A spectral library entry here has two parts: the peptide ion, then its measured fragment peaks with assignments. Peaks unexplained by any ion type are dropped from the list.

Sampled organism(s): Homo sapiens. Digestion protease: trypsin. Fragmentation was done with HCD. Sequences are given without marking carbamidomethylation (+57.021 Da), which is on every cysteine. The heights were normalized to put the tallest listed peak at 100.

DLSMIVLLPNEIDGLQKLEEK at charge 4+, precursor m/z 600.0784
> 756.901/100.0% <y13++>
> 201.124/59.0% <a2>
> 504.936/40.1% <y13+++>
> 659.344/25.5% <b6>
> 341.147/24.1% <PNE internal>
> 708.377/20.8% <y12++>
> 1059.566/20.5% <y9>
> 560.275/18.6% <b5>
> 944.543/17.5% <y8>
> 813.445/17.4% <y14++>
> 212.103/16.7% <PN internal>
> 332.164/13.9% <LSM internal>
> 569.256/13.5% <PNEID internal>
> 641.336/13.5% <b6-H2O>
> 229.119/13.0% <b2>
> 219.081/12.2% <SM internal>
> 213.161/11.1% <IV internal>
> 298.140/10.5% <b3-H2O>
> 646.377/10.4% <y5>
> 276.156/10.2% <y2>
> 316.151/10.2% <b3>
> 870.488/10.1% <y7-NH3>
> 1172.651/9.9% <y10>
> 129.103/9.5% <y1-H2O>
> 748.891/9.5% <y13-NH3++ M+1>
> 772.429/9.3% <b7>
> 748.389/9.0% <y13-NH3++>
> 185.166/8.8% <IV-CO internal>
> 429.182/8.7% <b4-H2O>
> 258.145/7.8% <y2-H2O>
> 919.520/7.8% <y16++>
> 518.283/7.5% <y4>
> 147.114/7.0% <y1>
> 447.195/7.0% <b4>
> 869.982/6.9% <y15++>
> 454.232/6.6% <LPNE internal>
> 191.086/6.4% <SM-CO internal>
> 1512.796/6.3% <y13>
> 326.243/6.1% <IVL internal>
> 747.895/6.1% <y13-H2O++>
> 472.778/3.8% <y8++>
> 405.199/3.7% <y3>
> 651.356/3.7% <y11++>
> 754.416/3.3% <b7-H2O>
> 431.234/3.3% <SMIV internal>
> 756.425/3.2% <y6-H2O>
> 542.264/2.9% <b5-H2O>
> 244.094/2.8% <NE internal>
Est. probability: 99%